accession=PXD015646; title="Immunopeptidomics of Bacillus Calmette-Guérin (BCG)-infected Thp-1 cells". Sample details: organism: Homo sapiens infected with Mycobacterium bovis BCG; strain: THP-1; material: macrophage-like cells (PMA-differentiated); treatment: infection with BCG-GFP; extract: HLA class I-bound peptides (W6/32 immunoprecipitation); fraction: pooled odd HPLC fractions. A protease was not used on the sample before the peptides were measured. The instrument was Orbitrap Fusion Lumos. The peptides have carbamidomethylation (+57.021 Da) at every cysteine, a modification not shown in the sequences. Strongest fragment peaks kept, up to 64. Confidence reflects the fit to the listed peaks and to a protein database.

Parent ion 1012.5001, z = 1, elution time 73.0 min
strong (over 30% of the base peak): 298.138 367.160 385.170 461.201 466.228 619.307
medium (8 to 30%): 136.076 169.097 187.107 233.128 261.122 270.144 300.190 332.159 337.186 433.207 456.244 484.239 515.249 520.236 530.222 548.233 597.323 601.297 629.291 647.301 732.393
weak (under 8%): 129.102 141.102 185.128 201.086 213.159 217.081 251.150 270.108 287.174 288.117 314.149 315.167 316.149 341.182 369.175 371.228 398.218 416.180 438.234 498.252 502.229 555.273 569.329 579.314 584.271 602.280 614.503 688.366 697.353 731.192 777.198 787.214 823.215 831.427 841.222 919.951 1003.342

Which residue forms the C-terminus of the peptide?
It is tyrosine (Y).

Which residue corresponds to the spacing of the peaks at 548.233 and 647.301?
gap=99.068; residue=valine (V); residue mass=99.068

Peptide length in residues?
It contains 9 residues.

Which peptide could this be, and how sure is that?
YPAESVLAY
Confidence in the match: 0.98

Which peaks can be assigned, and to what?
298.14 PAE internal | 619.31 a6 | 385.17 PAES internal | 461.20 b4 | 261.12 b2 | 332.16 b3 | 629.29 b6-H2O | 530.22 b5-H2O | 484.24 PAESV internal | 136.08 Y immonium | 233.13 a2 | 597.32 PAESVL internal | 548.23 b5 | 647.30 b6 | 520.24 a5 | 433.21 a4 | 300.19 SVL internal | 316.15 ESV internal | 371.23 SVLA internal | 270.11 AES-H2O internal | 831.43 b8 | 288.12 AES internal

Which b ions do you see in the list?
b2, b3, b4, b5, b6 and b8.

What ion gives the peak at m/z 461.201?
The signal at m/z 461.201 is annotated b4: the first 4 residues (YPAE), charge 1+.